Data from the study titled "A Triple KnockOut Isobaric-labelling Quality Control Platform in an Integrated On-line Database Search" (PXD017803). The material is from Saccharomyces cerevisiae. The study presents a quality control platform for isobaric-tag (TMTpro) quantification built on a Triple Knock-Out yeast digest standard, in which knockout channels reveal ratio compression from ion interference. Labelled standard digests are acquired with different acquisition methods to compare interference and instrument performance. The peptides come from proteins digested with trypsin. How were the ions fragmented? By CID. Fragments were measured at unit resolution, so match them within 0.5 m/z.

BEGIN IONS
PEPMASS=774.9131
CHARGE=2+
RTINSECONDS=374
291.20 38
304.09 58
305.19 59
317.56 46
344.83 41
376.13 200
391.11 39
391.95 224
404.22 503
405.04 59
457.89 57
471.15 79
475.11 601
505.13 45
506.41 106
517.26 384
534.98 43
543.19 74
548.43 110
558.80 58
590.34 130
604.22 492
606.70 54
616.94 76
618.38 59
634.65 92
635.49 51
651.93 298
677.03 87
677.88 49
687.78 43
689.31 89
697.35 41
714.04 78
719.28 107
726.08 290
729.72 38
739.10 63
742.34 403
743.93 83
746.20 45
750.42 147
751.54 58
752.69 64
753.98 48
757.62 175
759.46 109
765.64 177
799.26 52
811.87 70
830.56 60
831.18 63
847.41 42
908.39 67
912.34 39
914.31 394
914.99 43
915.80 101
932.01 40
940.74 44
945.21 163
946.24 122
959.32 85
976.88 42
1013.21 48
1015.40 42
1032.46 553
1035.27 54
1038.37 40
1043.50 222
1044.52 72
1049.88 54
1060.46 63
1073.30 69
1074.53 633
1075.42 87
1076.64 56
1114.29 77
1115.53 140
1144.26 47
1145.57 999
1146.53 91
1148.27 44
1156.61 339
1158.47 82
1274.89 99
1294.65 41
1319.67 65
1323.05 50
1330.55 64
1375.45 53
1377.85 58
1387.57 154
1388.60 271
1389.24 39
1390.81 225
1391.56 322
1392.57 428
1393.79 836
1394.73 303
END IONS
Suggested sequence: [+304.2054]-VISPEEDAQTR - near certain
Chemical formula: C58[13C]7H109N18[15N]O24
Precursor mass error: +1.2 ppm
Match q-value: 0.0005
Source protein: Mitochondrial outer membrane protein OM45 (OM45, P16547)
Protein positions: 92-102
Measured neutral mass: 1547.812 Da
Order not shown by the fragments: V1-I2, P4-E5, A8-R11
Interpreted peaks:
a(1)	376.13
y(3) or b(1)	404.22
y(4)	475.11
b(2)	517.26
y(5)	590.34
b(3)	604.22
y(6)	719.28
parent-H2O 2+	765.64
b(5)	830.56
y(8)	945.21
y(8) 13C	946.24
b(6)	959.32
y(9)-NH3	1015.40
y(9)	1032.46
b(7)	1074.53
b(7) 13C	1075.42
y(10) or b(8)	1145.57